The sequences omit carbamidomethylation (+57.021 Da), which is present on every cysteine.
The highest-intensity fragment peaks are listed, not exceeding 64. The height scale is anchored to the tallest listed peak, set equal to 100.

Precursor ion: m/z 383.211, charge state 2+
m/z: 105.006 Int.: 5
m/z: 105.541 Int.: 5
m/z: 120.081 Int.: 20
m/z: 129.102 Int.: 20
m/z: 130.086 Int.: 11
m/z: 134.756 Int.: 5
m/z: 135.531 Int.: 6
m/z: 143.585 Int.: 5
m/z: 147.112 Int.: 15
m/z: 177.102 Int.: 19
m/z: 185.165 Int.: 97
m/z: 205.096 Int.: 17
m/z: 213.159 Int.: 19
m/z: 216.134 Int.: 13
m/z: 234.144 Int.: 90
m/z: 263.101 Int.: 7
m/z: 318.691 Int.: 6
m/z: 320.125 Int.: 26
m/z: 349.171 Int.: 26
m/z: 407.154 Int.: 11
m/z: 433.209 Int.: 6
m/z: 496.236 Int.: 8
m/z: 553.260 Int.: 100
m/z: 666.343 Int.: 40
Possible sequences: {"VLGFDSK": "near certain, 99%"}
Modified residues: none
Formula: C35H56N8O11
Explained intensity: 94%
Backbone bonds with an ion: 6 of 6
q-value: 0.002
Matched peaks: 120.081 [Imm-F], 129.102 [y1-H2O], 130.086 [y1-NH3], 147.112 [y1], 177.102 [internal GF-CO], 185.165 [a2], 205.096 [internal GF], 213.159 [b2], 216.134 [y2-H2O], 234.144 [y2], 263.101 [internal FD], 320.125 [internal GFD], 349.171 [y3], 407.154 [internal GFDS], 433.209 [internal LGFD], 496.236 [y4], 553.260 [y5], 666.343 [y6]

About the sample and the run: Species in the dataset: Physcomitrium patens and Arabidopsis thaliana. Enzyme: trypsin. Analysis was carried out on Q Exactive.